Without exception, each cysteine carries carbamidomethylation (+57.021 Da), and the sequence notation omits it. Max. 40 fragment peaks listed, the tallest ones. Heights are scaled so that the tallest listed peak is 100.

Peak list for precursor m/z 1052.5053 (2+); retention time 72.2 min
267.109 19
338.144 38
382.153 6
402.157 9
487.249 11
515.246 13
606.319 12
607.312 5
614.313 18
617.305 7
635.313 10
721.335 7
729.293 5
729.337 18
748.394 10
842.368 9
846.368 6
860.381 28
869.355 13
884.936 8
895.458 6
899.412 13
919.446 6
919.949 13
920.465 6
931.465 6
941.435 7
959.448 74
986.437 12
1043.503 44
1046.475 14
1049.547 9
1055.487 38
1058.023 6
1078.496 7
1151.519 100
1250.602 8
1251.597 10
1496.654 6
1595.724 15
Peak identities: 606.32 -> y6, 721.34 -> y7 +D, 1078.50 -> y10 +DEI, 919.45 -> y17^2+, 267.11 -> b2 +EH, 338.14 -> b3 +A, 635.31 -> b6 +PSI, 748.39 -> b7 +I, 895.46 -> b8 +F, 617.31 -> b6-H2O, 1043.50 -> precursor-H2O^2+
Matches: {"EHAPSIIFMDEIDSIGSSR": "90%"}
Calculated mass: 2102.9943 Da
Precursor mass error: +0.8 ppm
Matched intensity: 26%
Backbone bonds with an ion: 8 of 18
Organism: Homo sapiens
Neutral mass: 2102.996 Da
Stretches of unproven order: E1-H2, P4-I6, D10-I12, S14-R19

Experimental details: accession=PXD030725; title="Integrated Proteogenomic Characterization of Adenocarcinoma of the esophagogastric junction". Taxonomy: Homo sapiens. Sample conditions: material: esophagogastric junction tissue. Protease for the digest: trypsin. Acquisition instrument: autoflex.